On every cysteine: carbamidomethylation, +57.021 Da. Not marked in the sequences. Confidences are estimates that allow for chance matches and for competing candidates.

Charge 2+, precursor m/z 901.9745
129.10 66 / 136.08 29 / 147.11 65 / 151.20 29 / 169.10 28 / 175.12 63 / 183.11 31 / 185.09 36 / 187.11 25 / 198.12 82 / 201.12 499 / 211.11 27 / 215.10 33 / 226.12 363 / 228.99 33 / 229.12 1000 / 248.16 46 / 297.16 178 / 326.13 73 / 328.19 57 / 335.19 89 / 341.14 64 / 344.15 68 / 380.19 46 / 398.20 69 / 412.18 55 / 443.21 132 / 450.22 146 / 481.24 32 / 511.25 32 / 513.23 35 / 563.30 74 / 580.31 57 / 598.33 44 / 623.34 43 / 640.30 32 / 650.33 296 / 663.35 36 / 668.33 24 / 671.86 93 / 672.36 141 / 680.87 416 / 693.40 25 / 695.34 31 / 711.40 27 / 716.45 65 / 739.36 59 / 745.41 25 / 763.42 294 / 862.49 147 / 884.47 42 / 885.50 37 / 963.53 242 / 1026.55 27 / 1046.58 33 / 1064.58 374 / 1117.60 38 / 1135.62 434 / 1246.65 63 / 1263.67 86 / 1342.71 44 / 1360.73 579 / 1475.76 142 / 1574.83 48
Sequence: VEVDPQATTVLSIDSTK
Posterior probability: 0.99
Alternatives: none found
Chemical formula: C77H131N19O30
Precursor mass error: +2.0 ppm
Explained intensity: 89%
Bonds covered: 15 of 16
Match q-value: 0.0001
Observed mass: 1801.934 Da
Order not fixed by the main ion series: V1-E2
Peak assignments:
ion	m/z
y1-H2O	129.10
y1	147.11
VD-CO internal	187.11
PQ-CO internal	198.12
a2	201.12
b2-H2O	211.11
VD internal	215.10
PQ internal	226.12
b2	229.12
y2	248.16
PQA internal	297.16
EVD-H2O internal	326.13
b3	328.19
y3	335.19
DPQ internal	341.14
EVD internal	344.15
PQAT internal	398.20
b4	443.21
y4	450.22
y5	563.30
y12-H2O++	623.34
y6	650.33
b6	668.33
y13-H2O++	671.86
y13-NH3++	672.36
y13++	680.87
b7	739.36
y7-H2O	745.41
y7	763.42
y8	862.49
y9	963.53
y10-H2O	1046.58
y10	1064.58
y11-H2O	1117.60
y11	1135.62
y12-NH3	1246.65
y12	1263.67
y13-H2O	1342.71
y13	1360.73
y14	1475.76
y15	1574.83

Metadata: Recorded for this sample: organism: Metallosphaera javensis; material: whole cells; treatment: none (host monoculture). Enzyme: trypsin. These are HCD spectra acquired on Orbitrap Exploris 480.